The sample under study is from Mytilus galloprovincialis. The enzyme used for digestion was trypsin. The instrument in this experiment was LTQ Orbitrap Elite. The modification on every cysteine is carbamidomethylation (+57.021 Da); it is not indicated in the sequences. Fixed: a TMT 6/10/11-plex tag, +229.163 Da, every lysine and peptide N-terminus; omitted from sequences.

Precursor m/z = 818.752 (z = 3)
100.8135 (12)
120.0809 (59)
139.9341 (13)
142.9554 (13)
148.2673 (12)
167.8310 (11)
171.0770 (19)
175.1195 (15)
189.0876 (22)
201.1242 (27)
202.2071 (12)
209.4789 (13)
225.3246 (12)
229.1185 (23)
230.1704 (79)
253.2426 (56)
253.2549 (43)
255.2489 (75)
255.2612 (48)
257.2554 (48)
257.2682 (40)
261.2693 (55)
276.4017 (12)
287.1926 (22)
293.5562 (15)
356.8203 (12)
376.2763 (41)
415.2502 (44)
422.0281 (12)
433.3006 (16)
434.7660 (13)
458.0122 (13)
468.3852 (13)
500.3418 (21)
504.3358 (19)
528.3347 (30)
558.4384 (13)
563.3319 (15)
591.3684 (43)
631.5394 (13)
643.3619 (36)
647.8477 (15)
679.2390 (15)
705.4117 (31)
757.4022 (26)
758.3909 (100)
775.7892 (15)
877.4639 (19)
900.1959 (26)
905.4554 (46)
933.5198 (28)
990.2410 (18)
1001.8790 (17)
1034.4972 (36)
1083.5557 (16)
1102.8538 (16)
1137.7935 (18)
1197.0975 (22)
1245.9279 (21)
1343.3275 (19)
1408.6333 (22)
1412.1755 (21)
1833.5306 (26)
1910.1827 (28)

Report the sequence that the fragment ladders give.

Converting the precursor at m/z 818.752 (3+) to neutral mass gives 2453.234 Da.

y ladder, starting at 19.018 for water plus a proton, read from the C-terminus:
y1 376.2763: +357.2585 = K(+229.16)
y2 504.3358: +128.0595 = Q
y3 591.3684: +87.0326 = S
y4 705.4117: +114.0433 = N
y6 933.5198: +228.1081 = a gap that could be D + L/I, or E + V, or M + P
Remainder from the last y ion to MH+: 1520.72 = a gap (residues unknown)

b ladder as read from the N-terminus, with a proton (1.007) as the base:
b1 287.1926: +286.1853 = G with the terminal +229.16
b2 415.2502: +128.0576 = Q
b3 528.3347: +113.0845 = L/I
b4 643.3619: +115.0272 = D
b5 758.3909: +115.0290 = D
b6 905.4554: +147.0645 = F
b7 1034.4972: +129.0418 = E
b? 1408.6333: +374.1361 = a gap (residues unknown)

Joining the ladders at b 1408.6333 and y 933.5198: 113.10 = L/I

Result: GQLDDFE(374.1361 Da)L(228.1081 Da)NSQK, incomplete where a mass is shown. Leu and Ile weigh the same, so both are written L.

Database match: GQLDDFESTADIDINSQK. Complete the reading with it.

Gap 374.1361 -> STAD (374.144)
Gap 228.1081 -> DI (228.111)
Whole peptide: calculated 2453.233 Da, measured 2453.234.

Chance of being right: 0.99
Identified fragments:
120.0809 → immonium F
230.1704 → intact tag
287.1926 → b1
376.2763 → y1
415.2502 → b2
500.3418 → a3
504.3358 → y2
528.3347 → b3
591.3684 → y3
643.3619 → b4
705.4117 → y4
758.3909 → b5
877.4639 → a6
905.4554 → b6
933.5198 → y6
1034.4972 → b7
1408.6333 → b11